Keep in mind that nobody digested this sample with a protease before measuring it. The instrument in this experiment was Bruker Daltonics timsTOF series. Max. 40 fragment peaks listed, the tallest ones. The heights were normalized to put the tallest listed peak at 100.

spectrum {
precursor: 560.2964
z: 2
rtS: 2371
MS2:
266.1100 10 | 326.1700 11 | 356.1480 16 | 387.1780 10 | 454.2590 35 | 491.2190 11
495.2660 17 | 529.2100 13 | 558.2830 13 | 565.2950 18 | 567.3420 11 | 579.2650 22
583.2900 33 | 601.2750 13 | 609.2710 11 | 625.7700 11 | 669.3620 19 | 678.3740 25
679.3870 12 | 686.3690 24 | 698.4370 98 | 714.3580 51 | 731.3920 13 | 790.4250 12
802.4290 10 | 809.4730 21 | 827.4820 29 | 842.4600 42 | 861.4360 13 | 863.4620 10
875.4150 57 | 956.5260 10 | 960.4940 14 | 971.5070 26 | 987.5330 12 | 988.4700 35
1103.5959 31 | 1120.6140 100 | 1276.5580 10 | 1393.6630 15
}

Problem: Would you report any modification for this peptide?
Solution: No.

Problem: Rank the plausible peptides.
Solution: YEEPLKDIL [very high]

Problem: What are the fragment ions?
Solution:
- y6, 698.44
- y7, 827.48
- y8, 956.53
- b7, 875.42
- b8, 988.47
- y7-H2O, 809.47
- a8, 960.49
- int. EEP, 356.15
- int. PLKD, 454.26
- int. PLKDI, 567.34

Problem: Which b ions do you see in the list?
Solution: b7 and b8.

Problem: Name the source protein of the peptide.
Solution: Zinc finger protein 654 (ZNF654, Q8IZM8), residues 126 to 134.